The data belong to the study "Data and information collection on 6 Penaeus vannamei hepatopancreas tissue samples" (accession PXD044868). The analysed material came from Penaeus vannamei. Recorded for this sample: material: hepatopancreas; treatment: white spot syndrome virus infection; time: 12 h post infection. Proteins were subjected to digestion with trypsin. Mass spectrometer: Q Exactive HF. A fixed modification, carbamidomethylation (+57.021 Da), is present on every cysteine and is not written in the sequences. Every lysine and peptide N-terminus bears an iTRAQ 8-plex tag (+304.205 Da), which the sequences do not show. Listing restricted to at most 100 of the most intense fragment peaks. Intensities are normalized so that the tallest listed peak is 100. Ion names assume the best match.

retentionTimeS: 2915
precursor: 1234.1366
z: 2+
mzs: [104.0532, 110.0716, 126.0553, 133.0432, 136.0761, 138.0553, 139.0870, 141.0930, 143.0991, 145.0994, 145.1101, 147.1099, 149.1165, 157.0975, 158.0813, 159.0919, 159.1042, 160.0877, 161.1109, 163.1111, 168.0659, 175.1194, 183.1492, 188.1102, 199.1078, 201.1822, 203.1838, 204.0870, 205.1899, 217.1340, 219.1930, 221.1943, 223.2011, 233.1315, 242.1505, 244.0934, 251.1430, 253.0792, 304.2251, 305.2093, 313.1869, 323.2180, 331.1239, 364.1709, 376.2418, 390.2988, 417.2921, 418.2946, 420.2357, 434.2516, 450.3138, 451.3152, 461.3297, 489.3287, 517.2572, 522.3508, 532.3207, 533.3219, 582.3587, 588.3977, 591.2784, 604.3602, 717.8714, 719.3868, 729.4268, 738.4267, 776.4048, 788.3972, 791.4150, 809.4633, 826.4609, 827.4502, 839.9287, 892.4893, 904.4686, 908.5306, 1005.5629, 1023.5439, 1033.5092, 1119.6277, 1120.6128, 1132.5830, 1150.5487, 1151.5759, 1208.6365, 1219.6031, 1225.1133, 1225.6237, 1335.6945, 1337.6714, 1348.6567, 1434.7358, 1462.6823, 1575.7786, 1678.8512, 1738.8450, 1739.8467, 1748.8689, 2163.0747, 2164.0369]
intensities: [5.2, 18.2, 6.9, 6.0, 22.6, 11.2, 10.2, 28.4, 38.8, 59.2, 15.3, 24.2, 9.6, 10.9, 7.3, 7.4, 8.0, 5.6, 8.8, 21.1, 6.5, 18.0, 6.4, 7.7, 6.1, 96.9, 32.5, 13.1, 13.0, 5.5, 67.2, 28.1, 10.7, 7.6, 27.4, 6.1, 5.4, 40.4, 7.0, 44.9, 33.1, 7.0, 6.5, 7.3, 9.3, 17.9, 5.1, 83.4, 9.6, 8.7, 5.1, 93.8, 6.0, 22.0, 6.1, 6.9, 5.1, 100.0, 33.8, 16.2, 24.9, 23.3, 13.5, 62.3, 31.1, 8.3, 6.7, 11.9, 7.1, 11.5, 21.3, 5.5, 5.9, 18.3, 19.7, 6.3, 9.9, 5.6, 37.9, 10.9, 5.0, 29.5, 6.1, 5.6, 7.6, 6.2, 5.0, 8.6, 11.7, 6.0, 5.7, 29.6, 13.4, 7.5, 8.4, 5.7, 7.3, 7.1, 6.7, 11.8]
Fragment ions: 451.32 (y1+); 582.36 (y2+); 729.43 (y3+); 892.49 (y4+); 1005.56 (y5+); 1119.63 (y6+); 1335.69 (y8+); 1434.74 (y9+); 717.87 (y9++); 1748.87 (y12+); 418.29 (b1+); 533.32 (b2+); 604.36 (b3+); 719.39 (b4+); 776.40 (b5+); 904.47 (b6+); 1033.51 (b7+); 1132.58 (b8+); 1219.60 (b9+); 1348.66 (b10+); 1462.68 (b11+); 1575.78 (b12+); 1738.85 (b13+); 390.30 (a1+); 1225.11 (precursor-H2O++); 1225.62 (precursor-NH3++); 244.09 (EN internal); 331.12 (SEN internal); 104.05 (imm M); 136.08 (imm Y); 1739.85 (b13+ iso1)
Proposed sequence: IN[Deamidated]ADGQEVSENLYFMK [99%]
Chemical formula: C95[13C]14H171N25[15N]2O35S
Precursor mass error: +1.0 ppm
Intensity explained: 41%
Bonds covered: 15 of 15
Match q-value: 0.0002
Protein match: Ubiquitin carboxyl-terminal hydrolase (C7M84_021681, A0A3R7LP93)
Residues: 30-45
Organism: Penaeus vannamei
Measured neutral mass: 2466.259 Da
Order not fixed by the main ion series: none